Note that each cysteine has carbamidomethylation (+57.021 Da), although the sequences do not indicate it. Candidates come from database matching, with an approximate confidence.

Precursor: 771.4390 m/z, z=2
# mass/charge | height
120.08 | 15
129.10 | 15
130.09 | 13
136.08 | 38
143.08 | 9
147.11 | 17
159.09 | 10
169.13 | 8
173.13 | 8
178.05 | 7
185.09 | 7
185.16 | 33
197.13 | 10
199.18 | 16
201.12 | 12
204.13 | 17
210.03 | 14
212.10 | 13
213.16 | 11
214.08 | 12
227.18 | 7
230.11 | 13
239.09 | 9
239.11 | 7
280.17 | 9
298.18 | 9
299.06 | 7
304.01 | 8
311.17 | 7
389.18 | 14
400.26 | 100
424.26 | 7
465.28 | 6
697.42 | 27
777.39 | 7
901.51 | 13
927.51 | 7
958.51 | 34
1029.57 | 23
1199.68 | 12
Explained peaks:
400.26 → y(4)
697.42 → y(7)
1029.57 → y(11)
204.13 → y(2)
147.11 → y(1)
120.08 → immonium F
129.10 → y(1)-H2O
389.18 → int. GFPS
212.10 → b(3)-H2O
230.11 → b(3)
901.51 → y(9)
130.09 → y(1)-NH3
201.12 → int. SL
1199.68 → y(13)
197.13 → int. PV
143.08 → b(2)
298.18 → int. PSI
280.17 → int. PSI-H2O
173.13 → int. SL-CO
169.13 → int. PV-CO
185.09 → int. PS
Top candidate: AASLGLGAGFPSIPVGK
Chance of being right: 99%
Mods: none
Calculated mass: 1540.8613 Da
Error: +1.4 ppm
Explained intensity: 60%
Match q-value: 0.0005
Peptide ends: one end was not made by the enzyme

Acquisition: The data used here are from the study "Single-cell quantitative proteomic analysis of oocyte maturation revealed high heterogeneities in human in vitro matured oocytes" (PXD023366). The biological source of the sample is Homo sapiens. Conditions of this sample: material: oocyte (single cell); time: germinal vesicle stage; treatment: none (immature). The protease here was trypsin. These are HCD spectra acquired on Q Exactive HF.